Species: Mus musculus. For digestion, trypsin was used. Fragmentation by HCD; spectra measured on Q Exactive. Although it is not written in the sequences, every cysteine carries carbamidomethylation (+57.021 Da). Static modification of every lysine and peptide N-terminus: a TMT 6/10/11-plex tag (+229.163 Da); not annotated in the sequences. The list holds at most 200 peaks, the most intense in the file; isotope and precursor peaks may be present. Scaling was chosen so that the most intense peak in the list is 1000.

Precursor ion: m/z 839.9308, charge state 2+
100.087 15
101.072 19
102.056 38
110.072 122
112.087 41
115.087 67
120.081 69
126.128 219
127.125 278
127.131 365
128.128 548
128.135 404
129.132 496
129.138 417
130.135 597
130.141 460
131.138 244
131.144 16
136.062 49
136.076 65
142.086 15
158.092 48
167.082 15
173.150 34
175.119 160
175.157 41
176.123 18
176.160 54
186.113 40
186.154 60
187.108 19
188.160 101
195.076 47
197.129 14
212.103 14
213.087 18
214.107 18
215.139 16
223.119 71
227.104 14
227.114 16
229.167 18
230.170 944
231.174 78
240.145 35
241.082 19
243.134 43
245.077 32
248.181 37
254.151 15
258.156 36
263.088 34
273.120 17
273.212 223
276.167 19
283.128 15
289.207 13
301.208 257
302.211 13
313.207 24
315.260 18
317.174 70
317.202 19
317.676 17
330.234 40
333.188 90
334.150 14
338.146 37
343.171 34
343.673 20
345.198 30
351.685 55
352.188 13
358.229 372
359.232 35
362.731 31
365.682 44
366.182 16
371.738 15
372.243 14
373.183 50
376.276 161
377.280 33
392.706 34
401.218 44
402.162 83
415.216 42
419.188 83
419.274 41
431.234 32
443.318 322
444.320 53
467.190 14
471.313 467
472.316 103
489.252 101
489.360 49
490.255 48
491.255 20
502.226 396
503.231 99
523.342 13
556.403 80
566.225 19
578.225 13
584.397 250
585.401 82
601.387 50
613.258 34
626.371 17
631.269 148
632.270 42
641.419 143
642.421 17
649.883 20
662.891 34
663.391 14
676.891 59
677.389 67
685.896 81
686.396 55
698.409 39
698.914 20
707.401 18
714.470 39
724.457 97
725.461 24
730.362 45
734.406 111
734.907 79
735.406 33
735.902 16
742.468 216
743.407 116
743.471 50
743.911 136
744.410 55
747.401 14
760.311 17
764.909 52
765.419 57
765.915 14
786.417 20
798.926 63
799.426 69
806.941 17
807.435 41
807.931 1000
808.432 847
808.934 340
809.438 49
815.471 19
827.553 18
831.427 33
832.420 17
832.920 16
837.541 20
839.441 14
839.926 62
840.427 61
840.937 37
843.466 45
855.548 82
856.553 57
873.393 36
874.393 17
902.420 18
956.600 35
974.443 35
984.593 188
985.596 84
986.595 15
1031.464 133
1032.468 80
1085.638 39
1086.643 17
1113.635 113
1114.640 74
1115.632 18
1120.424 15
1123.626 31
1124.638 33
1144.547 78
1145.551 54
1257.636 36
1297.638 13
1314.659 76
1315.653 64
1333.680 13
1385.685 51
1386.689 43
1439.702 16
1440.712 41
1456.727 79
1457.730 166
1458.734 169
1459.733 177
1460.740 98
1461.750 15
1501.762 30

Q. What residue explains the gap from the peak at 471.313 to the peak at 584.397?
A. Here the gap is 113.084, a match for leucine or isoleucine (L/I) with its residue mass of 113.084.

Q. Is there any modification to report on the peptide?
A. Yes. On the peptide: oxidation on M10.

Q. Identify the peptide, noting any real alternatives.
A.
1) AGLLGTLEEM[Oxidation]RDE (near certain, 99%)

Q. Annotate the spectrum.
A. 102.056 = Imm-E | 112.087 = Imm-R-NH3 | 126.128 = reporter ion | 127.125 = reporter ion | 127.131 = reporter ion | 128.128 = reporter ion | 128.135 = reporter ion | 129.132 = reporter ion | 129.138 = reporter ion | 130.135 = reporter ion | 130.141 = reporter ion | 131.138 = reporter ion | 131.144 = reporter ion | 230.170 = whole tag | 231.174 = whole tag isotope | 245.077 = y2-H2O | 263.088 = y2 | 273.212 = a1 | 301.208 = b1 | 302.211 = b1 isotope | 330.234 = a2 | 358.229 = b2 | 359.232 = b2 isotope | 402.162 = y3-NH3 | 419.188 = y3 | 443.318 = a3 | 444.320 = a3 isotope | 471.313 = b3 | 472.316 = b3 isotope | 502.226 = y4-CH4SO | 503.231 = y4-CH4SO isotope | 556.403 = a4 | 566.225 = y4 | 584.397 = b4 | 585.401 = b4 isotope | 631.269 = y5-CH4SO | 632.270 = y5-CH4SO isotope | 641.419 = b5 | 642.421 = b5 isotope | 714.470 = a6 | 724.457 = b6-H2O | 725.461 = b6-H2O isotope | 742.468 = b6 | 743.471 = b6 isotope | 760.311 = y6-CH4SO | 807.931 = p-CH4SO++ | 808.432 = p-CH4SO++ isotope | 808.934 = p-CH4SO++ 2nd isotope | 809.438 = p-CH4SO++ 3rd isotope | 827.553 = a7 | 837.541 = b7-H2O | 839.926 = p++ | 840.427 = p++ isotope | 840.937 = p++ 2nd isotope | 855.548 = b7 | 856.553 = b7 isotope | 873.393 = y7-CH4SO | 874.393 = y7-CH4SO isotope | 956.600 = a8 | 974.443 = y8-CH4SO | 984.593 = b8 | 985.596 = b8 isotope | 986.595 = b8 2nd isotope | 1031.464 = y9-CH4SO | 1032.468 = y9-CH4SO isotope | 1085.638 = a9 | 1086.643 = a9 isotope | 1113.635 = b9 | 1114.640 = b9 isotope | 1144.547 = y10-CH4SO | 1145.551 = y10-CH4SO isotope | 1257.636 = y11-CH4SO | 1314.659 = y12-CH4SO | 1315.653 = y12-CH4SO isotope

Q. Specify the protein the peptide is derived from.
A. Myosin-3 (Myh3, P13541), residues 768 to 780 (not unique: other genes encoding it, 1).

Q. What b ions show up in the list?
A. b1, b2, b3, b4, b5, b6, b7, b8 and b9.